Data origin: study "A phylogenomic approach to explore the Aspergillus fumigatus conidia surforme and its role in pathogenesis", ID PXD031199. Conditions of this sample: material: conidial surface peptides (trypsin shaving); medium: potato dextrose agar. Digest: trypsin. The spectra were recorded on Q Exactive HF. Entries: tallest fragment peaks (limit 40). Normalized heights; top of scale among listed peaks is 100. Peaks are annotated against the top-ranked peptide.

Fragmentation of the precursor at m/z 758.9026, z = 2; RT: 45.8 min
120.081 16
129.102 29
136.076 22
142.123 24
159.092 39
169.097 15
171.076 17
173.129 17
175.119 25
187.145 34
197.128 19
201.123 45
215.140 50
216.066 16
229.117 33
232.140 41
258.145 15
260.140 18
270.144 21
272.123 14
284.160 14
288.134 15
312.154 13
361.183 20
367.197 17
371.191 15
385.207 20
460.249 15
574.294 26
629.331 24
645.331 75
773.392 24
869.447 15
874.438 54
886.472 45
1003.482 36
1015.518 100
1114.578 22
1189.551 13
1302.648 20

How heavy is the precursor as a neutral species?
Applying (m/z − 1.00728) × 2 yields 1515.791 Da.

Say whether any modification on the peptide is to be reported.
None.

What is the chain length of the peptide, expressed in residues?
Residues: 14.

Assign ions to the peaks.
175.119 [y1 +R]; 232.140 [y2 +G]; 361.183 [y3 +E]; 460.249 [y4 +V]; 574.294 [y5 +N]; 645.331 [y6 +A]; 886.472 [y8 +QI]; 1015.518 [y9 +E]; 1114.578 [y10 +V]; 215.140 [b2 +LT]; 869.447 [y8-NH3]; 197.128 [b2-H2O]; 284.160 [b3-H2O]; 385.207 [b4-H2O]; 187.145 [a2]; 173.129 [int(TV-CO)]; 201.123 [int(TV)]; 229.117 [int(VE)]; 371.191 [int(EQI)]

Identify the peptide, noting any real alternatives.
  LTSTVEQIANVEGR | 0.99

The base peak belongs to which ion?
m/z 1015.518 is identified as y9, representing the last 9 residues (EQIANVEGR), charge 1+.

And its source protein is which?
D-arabinitol 2-dehydrogenase [ribulose-forming] (IFM53868_06366, A0ABQ1AZN9, Aspergillus udagawae), residues 103 to 116 (shared; other genes: 3).

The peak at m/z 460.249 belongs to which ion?
The ion y4 accounts for m/z 460.249: the last 4 residues (VEGR), charge 1+.

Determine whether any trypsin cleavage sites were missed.
Missed cleavages: none.